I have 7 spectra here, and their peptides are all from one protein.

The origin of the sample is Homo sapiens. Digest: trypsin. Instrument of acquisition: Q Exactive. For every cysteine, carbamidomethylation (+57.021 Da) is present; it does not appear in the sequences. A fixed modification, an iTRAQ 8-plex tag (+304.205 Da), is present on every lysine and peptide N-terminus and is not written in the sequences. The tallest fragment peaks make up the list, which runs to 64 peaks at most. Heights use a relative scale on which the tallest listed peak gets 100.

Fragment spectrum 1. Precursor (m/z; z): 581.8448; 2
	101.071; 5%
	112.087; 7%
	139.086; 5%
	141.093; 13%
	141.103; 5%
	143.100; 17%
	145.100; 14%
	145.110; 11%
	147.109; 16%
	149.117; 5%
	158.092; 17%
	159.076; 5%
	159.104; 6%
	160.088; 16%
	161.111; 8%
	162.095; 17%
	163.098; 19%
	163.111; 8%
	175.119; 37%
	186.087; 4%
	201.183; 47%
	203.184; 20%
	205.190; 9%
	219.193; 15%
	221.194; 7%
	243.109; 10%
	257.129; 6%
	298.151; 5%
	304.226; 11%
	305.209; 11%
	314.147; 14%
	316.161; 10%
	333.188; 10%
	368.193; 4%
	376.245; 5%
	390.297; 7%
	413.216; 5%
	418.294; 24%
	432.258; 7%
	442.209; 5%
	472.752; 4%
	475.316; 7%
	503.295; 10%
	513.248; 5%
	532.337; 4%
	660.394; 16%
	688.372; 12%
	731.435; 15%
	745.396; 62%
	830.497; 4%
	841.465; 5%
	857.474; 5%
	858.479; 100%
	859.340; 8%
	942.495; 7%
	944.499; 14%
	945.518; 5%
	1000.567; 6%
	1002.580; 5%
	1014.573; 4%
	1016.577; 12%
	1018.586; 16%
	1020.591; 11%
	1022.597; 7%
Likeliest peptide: LGGQAVGTR
Estimated confidence: secure, 99%
Ions assigned: y8 = 745.396, y1 = 175.119, b1 = 418.294, y1-NH3 = 158.092, b4 = 660.394, b5 = 731.435, int(GGQA) = 314.147, y7 = 688.372, y5 = 503.295, y3-NH3 = 316.161, int(GGQ) = 243.109, y3 = 333.188, R-NH3 immonium = 112.087, y4 = 432.258, a1 = 390.297, b2 = 475.316, Q immonium = 101.071, b6 = 830.497, b3 = 532.337

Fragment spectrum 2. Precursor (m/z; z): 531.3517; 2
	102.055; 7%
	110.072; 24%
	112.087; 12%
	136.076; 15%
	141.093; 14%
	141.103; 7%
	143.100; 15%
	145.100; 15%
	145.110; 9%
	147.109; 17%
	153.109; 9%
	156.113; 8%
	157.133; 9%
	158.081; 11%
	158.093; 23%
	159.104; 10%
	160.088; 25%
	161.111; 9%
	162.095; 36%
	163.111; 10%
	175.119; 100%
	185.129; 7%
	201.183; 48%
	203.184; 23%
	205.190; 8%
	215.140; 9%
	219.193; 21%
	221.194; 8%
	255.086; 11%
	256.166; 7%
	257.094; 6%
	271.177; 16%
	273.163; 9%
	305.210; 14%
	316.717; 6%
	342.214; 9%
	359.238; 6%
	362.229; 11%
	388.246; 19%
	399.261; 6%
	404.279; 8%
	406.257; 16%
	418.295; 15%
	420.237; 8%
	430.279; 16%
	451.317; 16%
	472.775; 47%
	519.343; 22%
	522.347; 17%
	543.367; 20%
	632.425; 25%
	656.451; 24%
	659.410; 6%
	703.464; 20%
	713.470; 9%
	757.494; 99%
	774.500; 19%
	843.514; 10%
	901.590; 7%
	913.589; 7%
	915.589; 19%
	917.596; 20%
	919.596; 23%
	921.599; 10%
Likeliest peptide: TLLAAIR
Estimated confidence: secure, 99%
Ions assigned: y1 = 175.119, b3 = 632.425, y6 = 656.451, y1-NH3 = 158.093, b2 = 519.343, y5 = 543.367, b4 = 703.464, b5 = 774.500, precursor-H2O++ = 522.347, y2-NH3 = 271.177, y4 = 430.279, b1 = 406.257, intact tag = 305.210, R-NH3 immonium = 112.087, y3-NH3 = 342.214, int(LAA) = 256.166, y3 = 359.238

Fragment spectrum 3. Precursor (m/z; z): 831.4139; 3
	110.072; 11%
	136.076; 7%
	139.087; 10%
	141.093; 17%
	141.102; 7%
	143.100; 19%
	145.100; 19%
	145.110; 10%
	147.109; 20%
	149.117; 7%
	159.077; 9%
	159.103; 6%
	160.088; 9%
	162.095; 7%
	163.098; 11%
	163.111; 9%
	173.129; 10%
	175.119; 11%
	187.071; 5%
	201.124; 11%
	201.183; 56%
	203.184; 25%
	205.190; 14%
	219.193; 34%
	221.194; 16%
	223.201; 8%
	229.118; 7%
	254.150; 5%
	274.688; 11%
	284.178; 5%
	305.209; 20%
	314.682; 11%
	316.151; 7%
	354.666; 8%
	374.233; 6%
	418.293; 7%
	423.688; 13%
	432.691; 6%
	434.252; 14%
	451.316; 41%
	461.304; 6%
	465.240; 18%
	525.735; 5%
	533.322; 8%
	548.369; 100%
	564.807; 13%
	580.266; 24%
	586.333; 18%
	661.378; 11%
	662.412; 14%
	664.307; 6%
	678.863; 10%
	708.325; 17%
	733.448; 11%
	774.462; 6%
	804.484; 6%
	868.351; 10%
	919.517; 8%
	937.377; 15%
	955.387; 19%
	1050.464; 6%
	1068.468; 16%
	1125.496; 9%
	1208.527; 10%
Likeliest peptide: CDQCSLGTFSLDAANPK
Estimated confidence: secure, 99%
Ions assigned: y2 = 548.369, y1 = 451.316, b2 = 580.266, intact tag = 305.209, b5 = 955.387, b1 = 465.240, b3 = 708.325, b6 = 1068.468, b5-H2O = 937.377, y3 = 662.412, y4 = 733.448, y2++ = 274.688, b8-H2O = 1208.527, b4 = 868.351, b7 = 1125.496, y6 = 919.517, int(SLD) = 316.151, b6-H2O = 1050.464, y5 = 804.484

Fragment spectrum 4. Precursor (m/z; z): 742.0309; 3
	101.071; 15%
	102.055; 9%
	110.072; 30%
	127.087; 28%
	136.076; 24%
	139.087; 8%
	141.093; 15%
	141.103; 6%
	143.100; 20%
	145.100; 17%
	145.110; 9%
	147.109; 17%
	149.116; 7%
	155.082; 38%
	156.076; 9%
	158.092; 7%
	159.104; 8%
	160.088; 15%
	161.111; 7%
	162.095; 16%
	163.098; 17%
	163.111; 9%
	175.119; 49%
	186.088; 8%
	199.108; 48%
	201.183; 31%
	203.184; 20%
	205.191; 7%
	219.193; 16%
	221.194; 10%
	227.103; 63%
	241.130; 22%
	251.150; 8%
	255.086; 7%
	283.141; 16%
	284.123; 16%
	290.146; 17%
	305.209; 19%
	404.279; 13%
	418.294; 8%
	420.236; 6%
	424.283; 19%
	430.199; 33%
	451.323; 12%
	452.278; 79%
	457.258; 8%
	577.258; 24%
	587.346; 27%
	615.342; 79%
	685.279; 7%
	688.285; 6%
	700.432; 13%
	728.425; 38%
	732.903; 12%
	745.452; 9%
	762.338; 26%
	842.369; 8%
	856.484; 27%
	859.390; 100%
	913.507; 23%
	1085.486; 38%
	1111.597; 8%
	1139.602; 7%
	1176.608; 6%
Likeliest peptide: FYLQGPEPEPGQGTEDR
Estimated confidence: secure, 99%
Ions assigned: y8 = 859.390, b2 = 615.342, b1 = 452.278, int(PE) = 227.103, y1 = 175.119, int(PE-CO) = 199.108, b3 = 728.425, y10 = 1085.486, int(GP) = 155.082, y8++ = 430.199, int(GP-CO) = 127.087, a2 = 587.346, b4 = 856.484, y7 = 762.338, Y immonium = 136.076, y5 = 577.258, b5 = 913.507, a1 = 424.283, y2 = 290.146, int(QGP) = 283.141, int(GPE) = 284.123, Q immonium = 101.071, a3 = 700.432, E immonium = 102.055, int(QG) = 186.088, y8-NH3 = 842.369, b7 = 1139.602, y1-NH3 = 158.092, y6-NH3 = 688.285

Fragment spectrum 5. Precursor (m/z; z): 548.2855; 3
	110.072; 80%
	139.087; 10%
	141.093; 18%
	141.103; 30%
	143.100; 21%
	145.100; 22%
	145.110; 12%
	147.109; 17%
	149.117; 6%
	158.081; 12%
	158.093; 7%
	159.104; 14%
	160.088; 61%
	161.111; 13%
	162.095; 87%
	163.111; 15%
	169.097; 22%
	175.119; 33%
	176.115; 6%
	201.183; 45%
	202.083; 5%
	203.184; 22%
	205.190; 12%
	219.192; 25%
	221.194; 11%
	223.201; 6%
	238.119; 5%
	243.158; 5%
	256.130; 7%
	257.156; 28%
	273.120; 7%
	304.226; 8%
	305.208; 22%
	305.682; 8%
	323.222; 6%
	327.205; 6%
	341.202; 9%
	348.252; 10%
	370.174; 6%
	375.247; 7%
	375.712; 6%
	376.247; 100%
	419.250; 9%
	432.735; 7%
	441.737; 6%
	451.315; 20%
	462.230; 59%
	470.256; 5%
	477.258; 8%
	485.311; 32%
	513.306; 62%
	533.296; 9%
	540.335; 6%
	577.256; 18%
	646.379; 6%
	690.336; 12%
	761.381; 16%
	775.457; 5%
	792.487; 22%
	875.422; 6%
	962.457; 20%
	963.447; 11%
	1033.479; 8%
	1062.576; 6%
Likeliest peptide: AHPASNAIDGTER
Estimated confidence: secure, 99%
Ions assigned: b1 = 376.247, H immonium = 110.072, b2 = 513.306, y4 = 462.230, y1 = 175.119, a2 = 485.311, int(PA-CO) = 141.103, b2++ = 257.156, int(PA) = 169.097, y9 = 962.457, y5 = 577.256, y7 = 761.381, y6 = 690.336, a1 = 348.252, b4++ = 341.202, y10 = 1033.479, b3++ = 305.682, b7++ = 477.258, y1-NH3 = 158.093, int(ASN) = 273.120, int(PAS) = 256.130, b6-H2O++ = 432.735, b5-H2O++ = 375.712, y8 = 875.422, b6++ = 441.737, int(PAS-H2O) = 238.119, int(SN) = 202.083

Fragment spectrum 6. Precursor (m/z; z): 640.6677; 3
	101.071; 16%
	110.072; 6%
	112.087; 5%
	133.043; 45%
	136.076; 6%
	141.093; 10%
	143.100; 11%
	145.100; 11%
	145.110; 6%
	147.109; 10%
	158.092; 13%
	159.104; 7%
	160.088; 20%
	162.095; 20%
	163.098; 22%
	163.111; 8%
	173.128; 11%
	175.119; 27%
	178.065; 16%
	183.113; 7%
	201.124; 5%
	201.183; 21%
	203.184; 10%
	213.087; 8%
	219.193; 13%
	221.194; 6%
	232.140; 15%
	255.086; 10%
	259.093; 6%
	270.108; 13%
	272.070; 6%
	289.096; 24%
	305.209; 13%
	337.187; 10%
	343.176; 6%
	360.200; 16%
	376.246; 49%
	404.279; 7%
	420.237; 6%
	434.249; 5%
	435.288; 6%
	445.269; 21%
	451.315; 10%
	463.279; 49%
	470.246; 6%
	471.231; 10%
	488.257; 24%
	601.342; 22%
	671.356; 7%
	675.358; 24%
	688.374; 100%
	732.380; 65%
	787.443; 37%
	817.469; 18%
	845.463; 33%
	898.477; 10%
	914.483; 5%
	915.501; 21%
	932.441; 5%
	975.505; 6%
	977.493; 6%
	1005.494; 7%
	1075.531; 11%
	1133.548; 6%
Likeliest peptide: ASPDGLCQVSLQQGR
Estimated confidence: secure, 99%
Ions assigned: y6 = 688.374, b5 = 732.380, b1 = 376.246, b2 = 463.279, C(cam) immonium = 133.043, y7 = 787.443, b6 = 845.463, y1 = 175.119, y4 = 488.257, int(CQ) = 289.096, b4 = 675.358, y5 = 601.342, b2-H2O = 445.269, y8 = 915.501, a6 = 817.469, Q immonium = 101.071, y3 = 360.200, y2 = 232.140, y1-NH3 = 158.092, int(PDG) = 270.108, y9 = 1075.531, int(SL-CO) = 173.128, y8-NH3 = 898.477, y4-NH3 = 471.231, int(PD) = 213.087, b7 = 1005.494, int(SL-H2O) = 183.113, b8 = 1133.548, y4-H2O = 470.246, a2 = 435.288, y3-NH3 = 343.176, int(SL) = 201.124, R-NH3 immonium = 112.087

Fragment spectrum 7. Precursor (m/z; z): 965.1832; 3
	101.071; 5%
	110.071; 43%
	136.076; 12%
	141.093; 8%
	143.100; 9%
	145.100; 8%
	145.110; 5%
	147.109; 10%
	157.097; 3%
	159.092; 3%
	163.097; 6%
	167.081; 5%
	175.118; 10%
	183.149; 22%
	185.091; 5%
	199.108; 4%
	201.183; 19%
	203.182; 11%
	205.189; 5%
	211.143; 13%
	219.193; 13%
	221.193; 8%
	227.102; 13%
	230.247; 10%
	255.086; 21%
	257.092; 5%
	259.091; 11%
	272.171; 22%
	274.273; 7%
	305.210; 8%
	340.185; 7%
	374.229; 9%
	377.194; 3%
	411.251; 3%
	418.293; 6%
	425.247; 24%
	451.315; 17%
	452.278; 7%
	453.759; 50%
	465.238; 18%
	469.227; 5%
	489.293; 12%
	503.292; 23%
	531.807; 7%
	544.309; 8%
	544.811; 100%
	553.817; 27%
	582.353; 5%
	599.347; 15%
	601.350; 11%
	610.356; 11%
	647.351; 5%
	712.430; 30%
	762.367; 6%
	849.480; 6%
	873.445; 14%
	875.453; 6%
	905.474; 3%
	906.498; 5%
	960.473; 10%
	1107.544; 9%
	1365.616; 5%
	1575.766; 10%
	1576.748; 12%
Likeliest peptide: FFLHGVTLVPIEEFSPEFVEPR
Estimated confidence: secure, 99%
Ions assigned: b7-H2O++ = 544.811, b5++ = 453.759, H immonium = 110.071, b3 = 712.430, b7++ = 553.817, b4++ = 425.247, b6++ = 503.292, y2 = 272.171, int(PI-CO) = 183.149, b2 = 599.347, y7 = 873.445, int(PE) = 227.102, int(PI) = 211.143, b8-H2O++ = 601.350, b8++ = 610.356, int(EE) = 259.091, y13 = 1575.766, y1 = 175.118, y8 = 960.473, y9 = 1107.544, intact tag = 305.210, b1 = 452.278, int(PIE) = 340.185, b4 = 849.480, int(SP) = 185.091, y11 = 1365.616, int(PIEE) = 469.227, b5 = 906.498, y5 = 647.351, int(SP-H2O) = 167.081, int(PE-CO) = 199.108, int(GV) = 157.097

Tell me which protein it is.
Laminin subunit alpha-5 (LAMA5, O15230).